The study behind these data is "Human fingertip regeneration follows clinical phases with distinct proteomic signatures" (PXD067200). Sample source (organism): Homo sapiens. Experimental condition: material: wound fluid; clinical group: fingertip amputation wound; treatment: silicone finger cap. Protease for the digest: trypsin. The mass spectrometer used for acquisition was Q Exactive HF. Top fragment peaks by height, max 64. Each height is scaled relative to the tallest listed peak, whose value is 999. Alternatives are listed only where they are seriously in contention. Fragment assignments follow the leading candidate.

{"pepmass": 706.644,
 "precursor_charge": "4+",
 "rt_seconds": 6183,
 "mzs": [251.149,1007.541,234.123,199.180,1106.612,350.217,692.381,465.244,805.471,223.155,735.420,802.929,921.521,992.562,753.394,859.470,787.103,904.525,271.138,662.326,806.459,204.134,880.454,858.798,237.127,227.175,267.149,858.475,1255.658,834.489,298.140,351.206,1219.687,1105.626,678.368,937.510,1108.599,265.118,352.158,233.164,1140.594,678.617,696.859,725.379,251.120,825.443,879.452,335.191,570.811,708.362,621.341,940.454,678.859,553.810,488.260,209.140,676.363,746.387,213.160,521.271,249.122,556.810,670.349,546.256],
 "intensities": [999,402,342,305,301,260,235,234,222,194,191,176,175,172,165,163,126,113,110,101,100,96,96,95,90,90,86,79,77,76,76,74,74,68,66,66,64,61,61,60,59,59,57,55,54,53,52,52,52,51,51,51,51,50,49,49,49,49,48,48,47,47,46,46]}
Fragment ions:
  204.13 y2+
  351.21 y3+
  621.34 y5+
  692.38 y6+
  805.47 y7+
  904.53 y8+
  1007.54 y9+
  1106.61 y10+
  553.81 y10++
  1219.69 y11+
  825.44 y22+++
  858.48 y23+++
  678.37 y24++++
  251.15 b2+
  350.22 b3+
  465.24 b4+
  753.39 b13++
  802.93 b14++
  859.47 b15++
  787.10 b21+++
  223.16 a2+
  199.18 int. LL-CO
  213.16 int. VL
  227.18 int. LL
  271.14 int. GNV
  352.16 int. HVD
  678.62 y24++++ isotope
Possible sequences:
  LHVDPENFRLLGNVLVCVLARNFGK - 0.99
Elemental formula: C128H207N37O33S
Matched intensity: 62%
Bonds covered: 15 of 24
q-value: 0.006
Taxon: Homo sapiens
Precursor neutral mass: 2822.547 Da
Residues whose order the peaks leave open: P5-N13, G24-K25